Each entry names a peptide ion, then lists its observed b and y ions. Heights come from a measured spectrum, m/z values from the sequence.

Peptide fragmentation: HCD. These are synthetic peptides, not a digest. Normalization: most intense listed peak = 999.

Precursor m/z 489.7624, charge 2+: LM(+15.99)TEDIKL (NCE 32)
132.102 <190> (y1)
260.197 <999> (y2)
261.127 <679> (b2)
362.174 <120> (b3)
373.281 <450> (y3)
424.215 <190> (b7²⁺)
433.220 <80> (y7²⁺)
488.308 <170> (y4)
491.217 <60> (b4)
606.244 <360> (b5)
617.350 <180> (y5)
718.398 <729> (y6)
847.423 <110> (b7)
865.434 <440> (y7)

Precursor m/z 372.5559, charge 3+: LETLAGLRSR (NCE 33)
175.119 <90> (y1)
243.134 <100> (b2)
262.151 <50> (y2)
294.682 <50> (y5²⁺)
330.201 <160> (y6²⁺)
344.182 <20> (b3)
386.743 <230> (y7²⁺)
437.267 <999> (y8²⁺)
501.788 <559> (y9²⁺)
588.358 <60> (y5)
659.395 <130> (y6)
772.479 <30> (y7)

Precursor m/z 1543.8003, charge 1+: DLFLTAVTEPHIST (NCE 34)
229.118 <240> (b2)
376.187 <639> (b3)
457.241 <240> (y4)
489.271 <190> (b4)
554.293 <999> (y5)
590.318 <250> (b5)
661.356 <230> (b6)
683.336 <50> (y6)
760.424 <150> (b7)
784.384 <100> (y7)
861.472 <40> (b8)
883.452 <40> (y8)
954.489 <80> (y9)
990.514 <20> (b9)
1224.626 <180> (b11)
1315.689 <30> (y12)
1337.710 <80> (b12)
1424.742 <40> (b13)

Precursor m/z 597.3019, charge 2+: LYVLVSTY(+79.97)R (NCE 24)
175.119 <40> (y1)
277.155 <909> (b2)
376.223 <759> (b3)
409.694 <30> (y6²⁺)
418.149 <40> (y2)
459.228 <100> (y7²⁺)
489.307 <280> (b4)
519.196 <170> (y3)
540.760 <80> (y8²⁺)
588.376 <160> (b5)
606.228 <999> (y4)
705.297 <889> (y5)
818.381 <909> (y6)
917.449 <729> (y7)
1080.513 <40> (y8)

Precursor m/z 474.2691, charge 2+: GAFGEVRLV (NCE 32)
118.086 <20> (y1)
129.066 <50> (b2)
231.170 <20> (y2)
276.134 <20> (b3)
333.156 <10> (b4)
387.271 <90> (y3)
410.240 <40> (y7²⁺)
486.340 <330> (y4)
615.382 <230> (y5)
672.404 <999> (y6)
717.368 <20> (b7)
819.472 <200> (y7)

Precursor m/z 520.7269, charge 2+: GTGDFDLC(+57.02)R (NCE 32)
159.076 <390> (b2)
175.119 <150> (y1)
216.098 <50> (b3)
331.125 <100> (b4)
335.150 <280> (y2)
355.668 <100> (y5²⁺)
448.234 <649> (y3)
478.193 <20> (b5)
492.216 <20> (y8²⁺)
563.261 <919> (y4)
710.329 <789> (y5)
825.356 <290> (y6)
882.377 <999> (y7)

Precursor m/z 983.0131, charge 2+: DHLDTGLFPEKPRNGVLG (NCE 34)
253.093 <999> (b2)
366.177 <250> (b3)
481.204 <140> (b4)
582.252 <20> (b5)
615.357 <10> (y6)
639.273 <100> (b6)
712.410 <140> (y7)
752.357 <60> (b7)
840.505 <130> (y8)
899.426 <20> (b8)
969.548 <10> (y9)